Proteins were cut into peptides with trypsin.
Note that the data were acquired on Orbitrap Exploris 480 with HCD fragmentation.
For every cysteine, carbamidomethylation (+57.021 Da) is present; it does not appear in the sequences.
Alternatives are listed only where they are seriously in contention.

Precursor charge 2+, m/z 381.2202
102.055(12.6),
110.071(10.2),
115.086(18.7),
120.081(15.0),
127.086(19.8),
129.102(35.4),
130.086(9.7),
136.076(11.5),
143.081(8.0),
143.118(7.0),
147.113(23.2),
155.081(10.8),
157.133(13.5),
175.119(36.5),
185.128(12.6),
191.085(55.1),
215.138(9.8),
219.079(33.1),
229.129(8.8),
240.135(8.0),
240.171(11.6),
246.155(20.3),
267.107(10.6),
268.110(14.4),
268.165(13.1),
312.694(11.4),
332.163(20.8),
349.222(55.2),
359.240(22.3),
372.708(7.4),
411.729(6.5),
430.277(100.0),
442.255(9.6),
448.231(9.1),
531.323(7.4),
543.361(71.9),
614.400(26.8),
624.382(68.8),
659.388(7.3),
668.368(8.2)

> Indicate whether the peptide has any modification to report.
Yes, specifically oxidation on M1.

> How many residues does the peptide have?
7 amino acid residues.

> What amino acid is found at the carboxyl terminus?
Arginine (R).

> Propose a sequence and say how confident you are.
M[Oxidation]AIAIAR - very strong

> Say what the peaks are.
155.081 (b2-CH4SO); 157.133 (internal AI-CO); 175.119 (y1); 185.128 (internal AI); 191.085 (a2); 219.079 (b2); 229.129 (y2-NH3); 246.155 (y2); 268.165 (b3-CH4SO); 332.163 (b3); 349.222 (p-CH4SO++); 359.240 (y3); 372.708 (p-NH3++); 430.277 (y4); 543.361 (y5); 614.400 (y6)

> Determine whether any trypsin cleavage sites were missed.
No missed cleavages.

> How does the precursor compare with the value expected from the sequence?
The mass error is -0.9 ppm, as the calculated m/z is 381.2205.

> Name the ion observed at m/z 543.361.
The m/z 543.361 peak is y5, meaning the last 5 residues (IAIAR), charge 1+.